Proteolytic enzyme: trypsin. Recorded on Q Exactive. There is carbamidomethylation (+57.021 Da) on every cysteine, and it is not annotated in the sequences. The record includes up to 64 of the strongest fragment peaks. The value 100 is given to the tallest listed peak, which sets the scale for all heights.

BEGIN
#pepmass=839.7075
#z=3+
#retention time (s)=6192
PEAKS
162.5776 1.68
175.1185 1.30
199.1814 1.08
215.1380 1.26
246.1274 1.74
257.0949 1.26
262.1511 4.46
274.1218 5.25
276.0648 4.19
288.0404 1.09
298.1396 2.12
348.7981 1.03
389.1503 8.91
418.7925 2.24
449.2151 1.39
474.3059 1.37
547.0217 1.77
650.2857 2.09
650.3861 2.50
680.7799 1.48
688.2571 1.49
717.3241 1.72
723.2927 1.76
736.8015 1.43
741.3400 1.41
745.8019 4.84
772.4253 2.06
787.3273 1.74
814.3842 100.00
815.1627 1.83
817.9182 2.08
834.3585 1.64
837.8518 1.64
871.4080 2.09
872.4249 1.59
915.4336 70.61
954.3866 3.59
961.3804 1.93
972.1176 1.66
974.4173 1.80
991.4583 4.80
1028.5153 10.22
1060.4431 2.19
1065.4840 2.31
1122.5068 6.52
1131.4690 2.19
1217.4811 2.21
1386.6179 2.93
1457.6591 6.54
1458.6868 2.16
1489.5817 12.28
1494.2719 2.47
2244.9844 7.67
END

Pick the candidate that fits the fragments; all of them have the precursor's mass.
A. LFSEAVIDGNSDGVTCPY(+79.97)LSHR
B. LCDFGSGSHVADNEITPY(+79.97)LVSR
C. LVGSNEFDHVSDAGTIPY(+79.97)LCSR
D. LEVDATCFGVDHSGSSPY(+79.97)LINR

Selected: B, LCDFGSGSHVADNEITPY(+79.97)LVSR. Matching the b and y ions to the spectrum gives 1 for A, 18 for B, 2 for C and 1 for D.

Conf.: confident, 99%
Fragment ions: y1+ at 175.1185, IT internal at 215.1380, a2+ at 246.1274, y2+ at 262.1511, b2+ at 274.1218, CD internal at 276.0648, b3+ at 389.1503, y7-H2O++ at 449.2151, y4+ at 474.3059, b13++ at 680.7799, y5+ at 717.3241, b14-NH3++ at 736.8015, y6+ at 814.3842, y7+ at 915.4336, b9+ at 961.3804, y18++ at 991.4583, y8+ at 1028.5153, b10+ at 1060.4431, y20++ at 1122.5068, b11+ at 1131.4690, y11+ at 1386.6179, y12+ at 1457.6591, b14+ at 1489.5817